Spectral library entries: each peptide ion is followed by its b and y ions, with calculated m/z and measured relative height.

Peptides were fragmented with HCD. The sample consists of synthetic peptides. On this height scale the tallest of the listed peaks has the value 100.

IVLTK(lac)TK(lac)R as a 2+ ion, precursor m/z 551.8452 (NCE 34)
(175.119, 43) y1+
(213.160, 40) b2+
(314.207, 3) b5++
(326.244, 2) b3+
(338.703, 4) y4++
(375.235, 5) y2+
(389.227, 6) y5++
(445.769, 5) y6++
(476.283, 22) y3+
(676.399, 24) y4+
(777.446, 61) y5+
(890.531, 100) y6+
(989.599, 16) y7+

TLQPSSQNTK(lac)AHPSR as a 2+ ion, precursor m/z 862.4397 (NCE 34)
(175.119, 8) y1+
(215.139, 16) b2+
(262.151, 3) y2+
(343.198, 7) b3+
(359.204, 43) y3+
(496.263, 18) y4+
(567.300, 12) y5+
(599.302, 4) y10++
(642.818, 3) y11++
(683.341, 3) b12++
(691.345, 44) y12++
(767.416, 7) y6+
(868.464, 7) y7+
(982.506, 13) y8+
(1110.565, 7) y9+
(1197.597, 11) y10+
(1284.629, 11) y11+
(1365.676, 5) b12+
(1381.682, 100) y12+
(1509.740, 3) y13+

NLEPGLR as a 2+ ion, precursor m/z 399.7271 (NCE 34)
(175.119, 26) y1+
(221.642, 9) y4++
(228.134, 13) b2+
(288.203, 3) y2+
(345.224, 8) y3+
(357.177, 5) b3+
(442.277, 100) y4+
(571.320, 19) y5+
(624.335, 1) b6+
(684.404, 3) y6+

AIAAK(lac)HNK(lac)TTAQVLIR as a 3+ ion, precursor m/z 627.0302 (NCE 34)
(175.119, 26) y1+
(185.128, 50) b2+
(256.166, 12) b3+
(288.203, 13) y2+
(314.711, 1) y5++
(327.203, 2) b4+
(401.287, 20) y3+
(489.772, 2) b8++
(500.355, 20) y4+
(628.414, 28) y5+
(664.378, 2) b6+
(676.886, 47) y11++
(699.451, 33) y6+
(739.902, 1) b13++
(776.944, 24) y12++
(778.421, 4) b7+
(796.444, 2) b14++
(800.499, 43) y7+
(812.462, 24) y13++
(847.981, 100) y14++
(901.547, 46) y8+
(904.523, 2) y15++
(978.537, 6) b8+
(1079.584, 2) b9+
(1101.663, 26) y9+
(1215.706, 48) y10+
(1251.669, 2) b11+
(1352.765, 16) y11+

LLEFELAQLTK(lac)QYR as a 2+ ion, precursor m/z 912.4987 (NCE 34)
(175.119, 100) y1+
(227.175, 48) b2+
(338.182, 17) y2+
(356.218, 26) b3+
(466.241, 16) y3+
(666.357, 24) y4+
(767.405, 46) y5+
(880.489, 40) y6+
(1008.547, 58) y7+
(1079.584, 98) y8+
(1192.668, 61) y9+
(1321.711, 37) y10+
(1468.779, 24) y11+
(1597.822, 13) y12+

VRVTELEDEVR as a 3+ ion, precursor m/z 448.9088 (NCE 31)
(175.119, 64) y1+
(202.119, 4) y3++
(228.650, 2) b4++
(256.177, 6) b2+
(259.632, 1) y4++
(274.187, 19) y2+
(293.171, 3) b5++
(349.713, 2) b6++
(355.245, 2) b3+
(380.695, 2) y6++
(403.230, 20) y3+
(456.293, 100) b4+
(518.257, 69) y4+
(536.269, 2) b9++
(585.336, 66) b5+
(585.804, 1) b10++
(647.299, 37) y5+
(698.420, 31) b6+
(760.384, 5) y6+
(827.462, 3) b7+
(889.426, 1) y7+
(942.489, 1) b8+